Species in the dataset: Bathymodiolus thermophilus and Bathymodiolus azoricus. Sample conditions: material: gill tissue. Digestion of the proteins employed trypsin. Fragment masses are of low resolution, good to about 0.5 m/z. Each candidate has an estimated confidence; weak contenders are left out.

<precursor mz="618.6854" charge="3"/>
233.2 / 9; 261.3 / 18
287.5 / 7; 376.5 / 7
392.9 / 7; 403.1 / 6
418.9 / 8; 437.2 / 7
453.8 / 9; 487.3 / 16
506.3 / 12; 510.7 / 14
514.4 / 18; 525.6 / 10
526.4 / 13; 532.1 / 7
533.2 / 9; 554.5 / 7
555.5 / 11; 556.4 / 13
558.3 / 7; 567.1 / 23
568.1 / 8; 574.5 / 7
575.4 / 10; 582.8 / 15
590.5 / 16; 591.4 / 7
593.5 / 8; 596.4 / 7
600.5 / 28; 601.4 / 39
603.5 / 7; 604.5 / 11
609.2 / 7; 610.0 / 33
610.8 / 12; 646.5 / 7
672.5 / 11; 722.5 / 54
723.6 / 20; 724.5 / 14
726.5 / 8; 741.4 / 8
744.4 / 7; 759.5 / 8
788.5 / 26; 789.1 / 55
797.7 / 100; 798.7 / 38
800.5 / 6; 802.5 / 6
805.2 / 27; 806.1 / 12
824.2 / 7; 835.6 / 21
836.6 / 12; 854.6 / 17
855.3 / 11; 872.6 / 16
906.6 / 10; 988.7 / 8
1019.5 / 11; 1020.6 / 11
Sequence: LFPTNVAYLLTDFLVK, 0.90
PTMs: none
Formula: C91H140N18O23
Calculated monoisotopic mass: 1853.0339 Da
Precursor error: +0.3 ppm
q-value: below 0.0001
Measured neutral mass: 1853.034 Da
Fragment ions: 233.2 = a2; 261.3 = b2; 453.8 = b8^2+; 506.3 = y4; 510.7 = b9^2+; 555.5 = b5-H2O; 556.4 = y9^2+ or b5-NH3; 567.1 = b10^2+; 603.5 = y5-H2O; 672.5 = b6; 722.5 = y6; 723.6 = y6 13C; 726.5 = b7-NH3; 797.7 = y14^2+; 805.2 = b14^2+; 835.6 = y7; 836.6 = y7 13C; 854.6 = b15^2+; 906.6 = b8; 1019.5 = b9